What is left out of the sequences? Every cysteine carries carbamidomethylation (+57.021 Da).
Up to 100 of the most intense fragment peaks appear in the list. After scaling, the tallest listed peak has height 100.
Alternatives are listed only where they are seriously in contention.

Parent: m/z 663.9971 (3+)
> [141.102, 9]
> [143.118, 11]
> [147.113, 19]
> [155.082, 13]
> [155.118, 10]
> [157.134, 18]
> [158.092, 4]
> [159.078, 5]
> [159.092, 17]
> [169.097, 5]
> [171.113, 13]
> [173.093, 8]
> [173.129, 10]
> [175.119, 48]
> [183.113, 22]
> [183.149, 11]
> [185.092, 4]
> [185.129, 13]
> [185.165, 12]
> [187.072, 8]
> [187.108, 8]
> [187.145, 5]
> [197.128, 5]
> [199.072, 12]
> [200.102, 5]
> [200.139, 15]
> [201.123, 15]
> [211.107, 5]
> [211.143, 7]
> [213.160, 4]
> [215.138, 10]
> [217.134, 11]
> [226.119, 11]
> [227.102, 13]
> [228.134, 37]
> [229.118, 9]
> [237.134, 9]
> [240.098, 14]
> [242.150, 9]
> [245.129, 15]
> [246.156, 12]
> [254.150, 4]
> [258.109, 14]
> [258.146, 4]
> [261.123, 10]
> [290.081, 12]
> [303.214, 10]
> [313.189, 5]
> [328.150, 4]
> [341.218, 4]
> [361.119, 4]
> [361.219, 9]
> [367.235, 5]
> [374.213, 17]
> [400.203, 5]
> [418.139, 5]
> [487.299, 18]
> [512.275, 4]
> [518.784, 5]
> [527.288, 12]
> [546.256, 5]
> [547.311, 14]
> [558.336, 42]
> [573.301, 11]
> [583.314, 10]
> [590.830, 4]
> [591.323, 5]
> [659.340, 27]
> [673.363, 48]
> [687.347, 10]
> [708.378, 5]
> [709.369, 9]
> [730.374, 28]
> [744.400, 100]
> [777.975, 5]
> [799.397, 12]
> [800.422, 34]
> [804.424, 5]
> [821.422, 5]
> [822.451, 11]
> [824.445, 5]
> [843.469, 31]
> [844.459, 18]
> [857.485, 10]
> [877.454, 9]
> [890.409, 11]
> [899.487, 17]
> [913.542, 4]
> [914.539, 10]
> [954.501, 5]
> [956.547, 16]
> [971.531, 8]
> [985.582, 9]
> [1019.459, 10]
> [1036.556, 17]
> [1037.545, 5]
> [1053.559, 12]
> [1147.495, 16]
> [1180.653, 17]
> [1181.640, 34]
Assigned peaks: 158.092 y1-NH3; 175.119 y1; 217.134 a2; 245.129 b2; 246.156 y2; 258.109 internal ADA; 313.189 internal ALQ; 328.150 internal PET; 361.119 internal ACE; 374.213 y3; 418.139 internal CEQ; 487.299 y4; 512.275 internal PETAL; 546.256 b5; 558.336 y5; 659.340 b6; 673.363 y6; 730.374 b7; 744.400 y7; 843.469 y8; 890.409 b8; 954.501 y9-NH3; 971.531 y9; 1019.459 b9
Interpretation: FPETALACEQVADALQAR
Certainty: confident
Modified residues: only the fixed ones; Chemical formula: C85H136N24O29S; Precursor mass error: +3.5 ppm; Explained intensity: 37%; Protein: D-alanyl-D-alanine carboxypeptidase/D-alanyl-D-alanine-endopeptidase (MXAN_3130, Q1D7P0); Species: Myxococcus xanthus; Observed mass: 1988.969 Da

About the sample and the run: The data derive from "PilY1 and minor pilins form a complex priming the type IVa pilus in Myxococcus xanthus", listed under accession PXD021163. The sample analysed here came from Myxococcus xanthus DK 1622. Conditions of this sample: strain: DK1622 derivative. The proteins underwent trypsin digestion. Measurements were performed with Q Exactive as the instrument.